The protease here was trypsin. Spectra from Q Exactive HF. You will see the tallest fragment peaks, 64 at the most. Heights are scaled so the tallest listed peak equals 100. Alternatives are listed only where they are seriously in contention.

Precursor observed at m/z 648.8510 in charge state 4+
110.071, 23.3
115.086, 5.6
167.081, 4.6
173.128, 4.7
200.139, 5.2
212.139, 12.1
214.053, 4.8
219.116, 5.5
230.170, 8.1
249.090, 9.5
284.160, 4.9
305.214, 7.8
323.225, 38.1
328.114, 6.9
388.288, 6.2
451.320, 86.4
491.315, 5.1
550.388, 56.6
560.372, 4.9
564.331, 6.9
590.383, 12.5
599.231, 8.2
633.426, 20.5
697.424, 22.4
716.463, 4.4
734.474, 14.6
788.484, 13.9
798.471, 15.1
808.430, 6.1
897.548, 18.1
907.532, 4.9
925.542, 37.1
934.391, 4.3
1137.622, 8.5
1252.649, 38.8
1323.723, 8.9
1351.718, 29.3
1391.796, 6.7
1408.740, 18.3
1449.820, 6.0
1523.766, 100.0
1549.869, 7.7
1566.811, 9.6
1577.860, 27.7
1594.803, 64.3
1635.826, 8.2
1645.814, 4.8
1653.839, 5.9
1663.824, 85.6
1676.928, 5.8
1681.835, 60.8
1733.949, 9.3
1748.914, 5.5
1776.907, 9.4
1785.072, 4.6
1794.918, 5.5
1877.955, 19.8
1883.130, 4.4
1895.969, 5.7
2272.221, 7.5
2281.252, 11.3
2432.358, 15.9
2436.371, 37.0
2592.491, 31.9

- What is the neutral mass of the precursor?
  2591.375 Da, found by subtracting 1.00728 from the m/z and multiplying the difference by 4.

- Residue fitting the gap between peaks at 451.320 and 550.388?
  gap=99.068; residue=valine (V); residue mass=99.068

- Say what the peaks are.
  451.320 -> y1 +K[TMTpro]; 550.388 -> y2 +V; 697.424 -> y3 +M[Oxidation]; 798.471 -> y4 +T; 491.315 -> b2 +[TMTpro]-VS; 590.383 -> b3 +V; 788.484 -> b5 +PT; 925.542 -> b6 +H; 1137.622 -> b8 +PD; 1252.649 -> b9 +D; 1351.718 -> b10 +V; 1408.740 -> b11 +G; 1523.766 -> b12 +D; 1594.803 -> b13 +A; 1681.835 -> b14 +S; 1794.918 -> b15 +L; 1895.969 -> b16 +T; 633.426 -> y3-CH4SO; 734.474 -> y4-CH4SO; 1323.723 -> y10-NH3; 907.532 -> b6-H2O; 1663.824 -> b14-H2O; 1776.907 -> b15-H2O; 1877.955 -> b16-H2O; 897.548 -> a6; 1566.811 -> a13; 1653.839 -> a14; 249.090 -> internal-TM[Oxidation]; 284.160 -> internal-SVP; 328.114 -> internal-PDD; 599.231 -> internal-PDDVGD; 110.071 -> imm H; 305.214 -> whole tag

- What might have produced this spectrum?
  [TMTpro]-VSVPTHPDDVGDASLTM[Oxidation]VK[TMTpro]
Estimated confidence: near certain
Other contenders: nothing close

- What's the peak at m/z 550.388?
  m/z 550.388 = y2; the last 2 residues (VK), charge 1+.